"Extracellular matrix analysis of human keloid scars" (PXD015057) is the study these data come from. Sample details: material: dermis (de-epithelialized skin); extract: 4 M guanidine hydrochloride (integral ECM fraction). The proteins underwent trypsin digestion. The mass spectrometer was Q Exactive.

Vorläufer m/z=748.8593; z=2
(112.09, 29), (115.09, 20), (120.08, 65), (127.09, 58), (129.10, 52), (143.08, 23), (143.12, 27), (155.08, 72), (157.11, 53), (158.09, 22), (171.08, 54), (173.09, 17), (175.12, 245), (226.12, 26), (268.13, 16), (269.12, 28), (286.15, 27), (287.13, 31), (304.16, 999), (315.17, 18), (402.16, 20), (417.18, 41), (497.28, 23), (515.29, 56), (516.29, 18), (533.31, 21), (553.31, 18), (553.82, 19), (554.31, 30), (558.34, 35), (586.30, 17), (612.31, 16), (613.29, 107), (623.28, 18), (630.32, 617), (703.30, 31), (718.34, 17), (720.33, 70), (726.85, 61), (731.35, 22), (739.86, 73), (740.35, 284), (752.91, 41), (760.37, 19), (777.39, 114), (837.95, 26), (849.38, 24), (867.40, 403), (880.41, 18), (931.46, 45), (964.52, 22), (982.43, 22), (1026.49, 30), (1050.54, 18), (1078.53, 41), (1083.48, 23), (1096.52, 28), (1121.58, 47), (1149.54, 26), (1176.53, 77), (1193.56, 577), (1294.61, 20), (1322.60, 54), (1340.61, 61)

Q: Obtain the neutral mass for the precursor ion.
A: It comes to 1495.704 Da, via (m/z − 1.00728) × 2.

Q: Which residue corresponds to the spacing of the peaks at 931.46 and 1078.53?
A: The distance between the peaks is 147.07, which fits the residue mass of phenylalanine (F), 147.07.

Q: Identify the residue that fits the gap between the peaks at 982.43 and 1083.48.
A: The distance between the peaks is 101.05, which fits the residue mass of threonine (T), 101.05.

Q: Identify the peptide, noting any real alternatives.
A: RGTVTDFPGFDER (0.99)

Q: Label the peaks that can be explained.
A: Imm-R-NH3 at 112.09; Imm-F at 120.08; int. PG-CO at 127.09; int. PG at 155.08; y1-H2O at 157.11; y1-NH3 at 158.09; y1 at 175.12; y2-H2O at 286.15; y2-NH3 at 287.13; y2 at 304.16; y3-NH3 at 402.16; int. DFPG at 417.18; b5-H2O at 497.28; b5 at 515.29; b6-H2O at 612.31; b6-NH3 at 613.29; y5 at 623.28; b6 at 630.32; y6-NH3 at 703.30; y6 at 720.33; parent-H2O 2+ at 739.86; parent-NH3 2+ at 740.35; b7-NH3 at 760.37; b7 at 777.39; y7-H2O at 849.38; y7 at 867.40; b9 at 931.46; y8 at 982.43; a10 at 1050.54; b10 at 1078.53; y9 at 1083.48; b11-NH3 at 1176.53; b11 at 1193.56; a12 at 1294.61; b12 at 1322.60; y12 at 1340.61